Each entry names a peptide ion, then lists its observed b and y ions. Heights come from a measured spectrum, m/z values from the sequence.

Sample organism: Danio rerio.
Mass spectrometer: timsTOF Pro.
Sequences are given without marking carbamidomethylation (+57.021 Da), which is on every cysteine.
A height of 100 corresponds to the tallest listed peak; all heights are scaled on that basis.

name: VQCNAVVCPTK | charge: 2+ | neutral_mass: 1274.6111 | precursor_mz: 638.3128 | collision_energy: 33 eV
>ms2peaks
- 228.134|14 "b2"
- 248.160|12 "y2"
- 345.213|100 "y3"
- 388.165|55 "b3"
- 502.208|23 "b4"
- 505.244|45 "y4"
- 573.245|34 "b5"
- 604.312|69 "y5"
- 672.313|20 "b6"
- 703.381|35 "y6"
- 771.382|8 "b7"
- 774.418|14 "y7"
- 888.461|29 "y8"
- 931.412|28 "b8"
- 1048.491|66 "y9"
- 1176.550|24 "y10"
$$$$

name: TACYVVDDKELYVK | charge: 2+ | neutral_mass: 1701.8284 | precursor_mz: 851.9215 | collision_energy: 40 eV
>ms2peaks
- 246.181|10 "y2"
- 333.123|28 "b3"
- 409.245|47 "y3"
- 496.186|100 "b4"
- 522.329|6 "y4"
- 595.254|70 "b5"
- 651.371|23 "y5"
- 694.323|15 "b6"
- 779.466|32 "y6"
- 809.350|15 "b7"
- 894.493|34 "y7"
- 924.377|15 "b8"
- 1009.520|42 "y8"
- 1108.589|29 "y9"
- 1181.514|8 "b10"
- 1207.657|7 "y10"
- 1294.598|13 "b11"
$$$$

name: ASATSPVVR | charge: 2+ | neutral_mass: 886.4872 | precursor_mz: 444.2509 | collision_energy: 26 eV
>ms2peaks
- 373.256|32 "y3"
- 470.309|100 "y4"
- 557.341|46 "y5"
- 658.388|36 "y6"
- 729.425|15 "y7"
- 816.457|10 "y8"
$$$$

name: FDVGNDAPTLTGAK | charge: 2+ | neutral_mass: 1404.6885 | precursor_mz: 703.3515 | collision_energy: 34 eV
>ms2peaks
- 263.103|51 "b2"
- 275.171|51 "y3"
- 362.171|10 "b3"
- 376.219|100 "y4"
- 419.193|29 "b4"
- 533.235|38 "b5"
- 648.262|44 "b6"
- 687.404|52 "y7"
- 758.441|28 "y8"
- 987.511|26 "y10"
- 1259.590|18 "b13"
$$$$

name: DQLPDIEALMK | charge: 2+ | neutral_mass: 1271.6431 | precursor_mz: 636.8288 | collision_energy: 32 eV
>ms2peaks
- 244.093|71 "b2"
- 278.153|100 "y2"
- 357.177|39 "b3"
- 391.237|36 "y3"
- 454.230|16 "b4"
- 462.274|38 "y4"
- 569.257|42 "b5"
- 591.317|46 "y5"
- 682.341|18 "b6"
- 704.401|24 "y6"
- 819.428|50 "y7"
- 916.481|74 "y8"
- 1029.565|33 "y9"
$$$$

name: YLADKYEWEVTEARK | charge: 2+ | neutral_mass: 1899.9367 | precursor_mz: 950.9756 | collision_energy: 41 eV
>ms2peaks
- 277.155|77 "b2"
- 303.214|82 "y2"
- 348.192|54 "b3"
- 374.251|82 "y3"
- 463.219|100 "b4"
- 503.294|13 "y4"
- 591.314|25 "b5"
- 604.341|25 "y5"
- 703.410|54 "y6"
- 754.377|48 "b6"
- 832.452|46 "y7"
- 883.420|49 "b7"
- 1018.532|30 "y8"
- 1069.499|58 "b8"
- 1147.574|25 "y9"
- 1310.638|13 "y10"
$$$$

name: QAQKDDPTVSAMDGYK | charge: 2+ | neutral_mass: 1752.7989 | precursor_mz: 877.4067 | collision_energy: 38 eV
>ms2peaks
- 367.198|52 "y3"
- 482.225|29 "y4"
- 571.283|41 "b5"
- 613.265|46 "y5"
- 684.302|100 "y6"
- 686.310|36 "b6"
- 771.334|29 "y7"
- 870.403|58 "y8"
- 884.411|10 "b8"
- 983.479|29 "b9"
- 1068.503|30 "y10"
- 1070.511|54 "b10"
- 1141.548|12 "b11"
$$$$

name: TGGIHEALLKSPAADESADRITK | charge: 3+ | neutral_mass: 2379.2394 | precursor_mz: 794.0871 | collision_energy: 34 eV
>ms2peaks
- 446.748|100 "b9^2"
- 510.795|33 "b10^2"
- 554.311|74 "b11^2"
- 637.323|42 "y12^2"
- 666.321|40 "b7"
- 680.839|93 "y13^2"
- 703.410|51 "y6"
- 731.388|68 "b15^2"
- 779.405|18 "b8"
- 790.442|18 "y7"
- 795.910|18 "b16^2"
- 958.010|56 "y18^2"
- 1026.540|54 "y19^2"
$$$$